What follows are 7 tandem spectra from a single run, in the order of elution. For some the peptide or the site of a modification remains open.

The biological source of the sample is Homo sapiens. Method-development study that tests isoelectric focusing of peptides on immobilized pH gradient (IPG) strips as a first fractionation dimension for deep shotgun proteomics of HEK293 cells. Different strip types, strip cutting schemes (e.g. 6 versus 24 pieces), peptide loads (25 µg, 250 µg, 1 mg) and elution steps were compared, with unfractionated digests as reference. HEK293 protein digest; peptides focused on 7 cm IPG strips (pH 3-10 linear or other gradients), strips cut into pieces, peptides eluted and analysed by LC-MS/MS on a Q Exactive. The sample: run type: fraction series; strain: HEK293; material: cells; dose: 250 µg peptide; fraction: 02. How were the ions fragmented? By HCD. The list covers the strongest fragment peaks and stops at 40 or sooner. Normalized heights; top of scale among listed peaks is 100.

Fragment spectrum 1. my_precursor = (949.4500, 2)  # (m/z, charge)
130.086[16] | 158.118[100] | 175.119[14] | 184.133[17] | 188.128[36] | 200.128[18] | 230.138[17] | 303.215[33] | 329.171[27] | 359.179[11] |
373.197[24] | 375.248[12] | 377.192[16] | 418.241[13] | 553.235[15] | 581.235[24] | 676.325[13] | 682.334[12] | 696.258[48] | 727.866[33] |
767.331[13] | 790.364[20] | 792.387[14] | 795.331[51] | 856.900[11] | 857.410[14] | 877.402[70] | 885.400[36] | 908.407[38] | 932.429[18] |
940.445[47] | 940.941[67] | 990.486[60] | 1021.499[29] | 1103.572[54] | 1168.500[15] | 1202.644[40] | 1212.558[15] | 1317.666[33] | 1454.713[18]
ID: GQEEHDVLLSNEEDRK
Estimated probability: 99%
Chemical formula: C77H124N24O32 | Theoretical neutral mass: 1896.8813 Da
Marked peaks: 303.215 = y2; 418.241 = y3; 676.325 = y5; 790.364 = y6; 877.402 = y7; 990.486 = y8; 1103.572 = y9; 1202.644 = y10; 1317.666 = y11; 1454.713 = y12; 727.866 = y12^2; 792.387 = y13^2; 856.900 = y14^2; 581.235 = b5; 696.258 = b6; 795.331 = b7; 908.407 = b8; 1021.499 = b9; 130.086 = y1-NH3; 553.235 = a5; 767.331 = a7; 940.445 = p-H2O^2; 940.941 = p-NH3^2

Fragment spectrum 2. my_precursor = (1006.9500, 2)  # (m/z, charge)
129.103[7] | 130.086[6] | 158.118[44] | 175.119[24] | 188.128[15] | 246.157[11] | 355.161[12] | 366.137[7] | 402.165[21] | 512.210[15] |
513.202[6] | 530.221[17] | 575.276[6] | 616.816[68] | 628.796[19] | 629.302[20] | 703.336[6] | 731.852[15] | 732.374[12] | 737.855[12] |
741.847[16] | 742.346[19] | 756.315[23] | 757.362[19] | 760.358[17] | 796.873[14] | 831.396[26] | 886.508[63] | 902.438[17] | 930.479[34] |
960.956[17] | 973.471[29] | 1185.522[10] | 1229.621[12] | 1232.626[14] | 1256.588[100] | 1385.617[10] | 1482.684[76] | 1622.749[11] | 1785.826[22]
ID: GASGEQPEPGEAAAGGAAEEAR isolated at M+1
Estimated probability: 90%
Chemical formula: C80H126N26O35 | Theoretical neutral mass: 2010.8879 Da
Marked peaks: 175.119 = y1; 246.157 = y2; 575.276 = y5; 703.336 = y7; 760.358 = y8; 831.396 = y9; 902.438 = y10; 973.471 = y11; 1256.588 = y14; 628.796 = y14^2; 1385.617 = y15; 1482.684 = y16; 741.847 = y16^2; 402.165 = b5; 530.221 = b6; 756.315 = b8; 742.346 = y8-H2O; 796.873 = y17-H2O^2; 512.210 = b6-H2O; 355.161 = internal-EQP; 629.302 = y14^2+i

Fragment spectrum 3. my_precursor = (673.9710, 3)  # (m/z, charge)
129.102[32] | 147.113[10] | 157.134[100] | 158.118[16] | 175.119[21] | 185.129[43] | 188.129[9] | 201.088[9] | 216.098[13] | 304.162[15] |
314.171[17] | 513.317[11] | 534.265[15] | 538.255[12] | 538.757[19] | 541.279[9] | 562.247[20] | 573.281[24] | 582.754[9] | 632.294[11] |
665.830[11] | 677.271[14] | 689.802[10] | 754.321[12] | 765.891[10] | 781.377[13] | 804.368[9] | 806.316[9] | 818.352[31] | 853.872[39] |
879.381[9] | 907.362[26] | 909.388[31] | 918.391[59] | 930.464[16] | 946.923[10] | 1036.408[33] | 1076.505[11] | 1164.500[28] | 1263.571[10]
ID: AIEAGAEDVKETEDEEER
Estimated probability: 99%
Chemical formula: C81H130N22O38 | Theoretical neutral mass: 2018.8916 Da
Marked peaks: 175.119 = y1; 304.162 = y2; 562.247 = y4; 677.271 = y5; 806.316 = y6; 907.362 = y7; 1036.408 = y8; 1164.500 = y9; 582.754 = y9^2; 1263.571 = y10; 632.294 = y10^2; 689.802 = y11^2; 754.321 = y12^2; 818.352 = y14^2; 853.872 = y15^2; 918.391 = y16^2; 185.129 = b2; 314.171 = b3; 909.388 = y16-H2O^2; 157.134 = a2; 201.088 = internal-EA

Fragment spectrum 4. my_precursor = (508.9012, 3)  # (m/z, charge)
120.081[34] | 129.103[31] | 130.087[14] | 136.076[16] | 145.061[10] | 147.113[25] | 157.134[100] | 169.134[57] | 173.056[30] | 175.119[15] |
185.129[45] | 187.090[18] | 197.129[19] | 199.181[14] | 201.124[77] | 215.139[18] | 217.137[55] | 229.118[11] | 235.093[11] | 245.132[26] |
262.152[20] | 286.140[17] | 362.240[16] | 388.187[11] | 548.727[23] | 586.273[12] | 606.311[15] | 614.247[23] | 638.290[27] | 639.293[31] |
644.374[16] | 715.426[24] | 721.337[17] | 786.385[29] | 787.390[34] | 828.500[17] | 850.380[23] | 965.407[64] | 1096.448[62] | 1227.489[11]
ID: ALLMMDEDEDSKK
Estimated probability: 99%
Chemical formula: C62H105N15O25S2 | Theoretical neutral mass: 1523.6847 Da
Marked peaks: 147.113 = y1; 362.240 = y3; 606.311 = y5; 721.337 = y6; 850.380 = y7; 965.407 = y8; 1096.448 = y9; 548.727 = y9^2; 1227.489 = y10; 614.247 = y10^2; 185.129 = b2; 129.103 = y1-H2O; 130.087 = y1-NH3; 157.134 = a2

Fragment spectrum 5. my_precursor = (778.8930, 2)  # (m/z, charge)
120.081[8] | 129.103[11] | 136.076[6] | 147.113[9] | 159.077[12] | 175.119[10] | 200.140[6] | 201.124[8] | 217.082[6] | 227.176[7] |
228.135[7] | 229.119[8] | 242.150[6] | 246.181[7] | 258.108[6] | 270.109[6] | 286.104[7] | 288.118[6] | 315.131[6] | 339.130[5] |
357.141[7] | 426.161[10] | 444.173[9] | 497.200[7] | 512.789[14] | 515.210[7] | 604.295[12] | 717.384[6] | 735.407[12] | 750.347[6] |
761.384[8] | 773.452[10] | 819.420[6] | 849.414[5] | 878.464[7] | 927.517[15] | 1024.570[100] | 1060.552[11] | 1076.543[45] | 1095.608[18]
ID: SASSEAPPLINEDVK
Estimated probability: 99%
Chemical formula: C66H109N17O26 | Theoretical neutral mass: 1555.7730 Da
Marked peaks: 147.113 = y1; 246.181 = y2; 604.295 = y5; 717.384 = y6; 927.517 = y8; 1024.570 = y9; 512.789 = y9^2; 1095.608 = y10; 159.077 = b2; 129.103 = y1-H2O; 315.131 = b4-H2O; 444.173 = b5-H2O; 515.210 = b6-H2O; 200.140 = internal-IN-CO; 217.082 = internal-SE; 227.176 = internal-LI; 228.135 = internal-IN; 270.109 = internal-SEA-H2O; 288.118 = internal-SEA

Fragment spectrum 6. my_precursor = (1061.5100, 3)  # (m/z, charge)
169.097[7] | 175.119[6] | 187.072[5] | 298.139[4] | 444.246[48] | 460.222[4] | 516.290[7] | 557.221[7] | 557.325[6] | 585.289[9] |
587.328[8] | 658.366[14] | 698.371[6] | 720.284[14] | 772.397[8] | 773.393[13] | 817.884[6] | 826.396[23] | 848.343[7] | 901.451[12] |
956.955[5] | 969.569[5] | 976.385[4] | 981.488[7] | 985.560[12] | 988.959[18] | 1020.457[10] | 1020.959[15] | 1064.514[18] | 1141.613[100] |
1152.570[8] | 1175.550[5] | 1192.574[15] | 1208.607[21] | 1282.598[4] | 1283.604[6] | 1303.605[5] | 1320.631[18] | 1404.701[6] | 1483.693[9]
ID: [Carbamyl]-DDVIIIGVFKGESDPAYQQYQDAANNLR
Estimated probability: 90%
Chemical formula: C139H212N38O48 | Theoretical neutral mass: 3181.5316 Da
Marked peaks: 175.119 = y1; 516.290 = y4; 587.328 = y5; 658.366 = y6; 773.393 = y7; 901.451 = y8; 1064.514 = y9; 1192.574 = y10; 1320.631 = y11; 1483.693 = y12; 826.396 = y14^2; 1020.457 = y18^2; 1175.550 = y10-NH3; 1303.605 = y11-NH3; 817.884 = y14-NH3^2; 460.222 = internal-PAYQ; 1020.959 = y18^2+i

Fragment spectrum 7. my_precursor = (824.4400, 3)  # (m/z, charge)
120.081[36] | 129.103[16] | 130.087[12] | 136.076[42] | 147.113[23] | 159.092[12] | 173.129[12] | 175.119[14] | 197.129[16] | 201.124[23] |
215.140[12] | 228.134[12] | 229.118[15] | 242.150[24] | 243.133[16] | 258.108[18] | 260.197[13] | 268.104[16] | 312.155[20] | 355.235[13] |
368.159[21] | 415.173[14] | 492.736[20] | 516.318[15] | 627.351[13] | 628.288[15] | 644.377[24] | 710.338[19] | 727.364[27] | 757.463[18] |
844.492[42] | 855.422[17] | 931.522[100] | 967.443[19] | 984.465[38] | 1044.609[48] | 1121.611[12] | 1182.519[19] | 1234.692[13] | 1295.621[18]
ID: KLEEQVQ[Deamidated]ELESLISSLQQQLK
Estimated probability: 40%
Runners-up: KLEEQ[Deamidated]VQELESLISSLQQQLK, probability 35%; KLEEQVQELESLISSLQQQLK isolated at M+1, probability 15%
Marked peaks (best match): 147.113 = y1; 260.197 = y2; 516.318 = y4; 644.377 = y5; 757.463 = y6; 844.492 = y7; 931.522 = y8; 1044.609 = y9; 129.103 = y1-H2O; 130.087 = y1-NH3; 627.351 = y5-NH3